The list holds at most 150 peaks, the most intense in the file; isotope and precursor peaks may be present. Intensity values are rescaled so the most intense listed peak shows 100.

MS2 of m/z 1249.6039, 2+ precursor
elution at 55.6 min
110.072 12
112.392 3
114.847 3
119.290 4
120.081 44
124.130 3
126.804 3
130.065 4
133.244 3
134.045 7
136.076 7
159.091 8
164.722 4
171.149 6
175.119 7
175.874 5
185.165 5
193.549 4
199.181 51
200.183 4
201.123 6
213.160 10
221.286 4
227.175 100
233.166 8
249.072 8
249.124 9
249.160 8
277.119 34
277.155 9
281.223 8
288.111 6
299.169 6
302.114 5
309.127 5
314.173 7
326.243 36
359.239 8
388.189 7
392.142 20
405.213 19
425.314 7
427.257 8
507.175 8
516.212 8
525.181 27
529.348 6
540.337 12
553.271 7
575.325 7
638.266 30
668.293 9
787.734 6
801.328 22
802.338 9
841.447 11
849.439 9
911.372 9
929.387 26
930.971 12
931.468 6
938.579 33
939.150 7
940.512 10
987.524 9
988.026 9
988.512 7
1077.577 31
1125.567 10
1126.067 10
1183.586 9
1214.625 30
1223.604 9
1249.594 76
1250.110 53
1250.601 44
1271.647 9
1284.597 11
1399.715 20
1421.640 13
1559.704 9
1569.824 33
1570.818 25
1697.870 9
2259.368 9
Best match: ILVVDWDVHHGQGIQYLFEDD
Certainty: 0.99
Other candidates: none in contention
Mass error: +0.7 ppm; Taxon: Homo sapiens; Neutral mass: 2497.193 Da; Order not fixed by the main ion series: W6-D7, G13-I14, F18-E19
Peak annotations: 134.045 -> y1; 249.072 -> y2; 525.181 -> y4; 638.266 -> y5; 801.328 -> y6; 929.387 -> y7; 1421.640 -> y12; 227.175 -> b2; 326.243 -> b3; 425.314 -> b4; 540.337 -> b5; 841.447 -> b7; 940.512 -> b8; 1077.577 -> b9; 1214.625 -> b10; 1271.647 -> b11; 1399.715 -> b12; 1569.824 -> b14; 1697.870 -> b15; 849.439 -> b15^2; 930.971 -> b16^2; 987.524 -> b17^2; 1125.567 -> b19^2; 507.175 -> y4-H2O; 911.372 -> y7-H2O; 199.181 -> a2; 1249.594 -> parent^2; 185.165 -> int LV-CO; 213.160 -> int LV; 249.124 -> int FE-CO; 249.160 -> int YL-CO; 277.119 -> int FE; 277.155 -> int YL; 299.169 -> int QGI; 302.114 -> int DW; 314.173 -> int VVD; 392.142 -> int FED; 405.213 -> int IQY; 427.257 -> int LVVD; 516.212 -> int VDWD; 110.072 -> immonium H; 120.081 -> immonium F; 136.076 -> immonium Y; 159.091 -> immonium W; 200.183 -> a2 isotope; 802.338 -> y6 isotope; 931.468 -> b16^2 isotope; 988.026 -> b17^2 isotope; 1126.067 -> b19^2 isotope; 1570.818 -> b14 isotope

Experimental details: Organism of origin: Homo sapiens. Acquired with HCD fragmentation.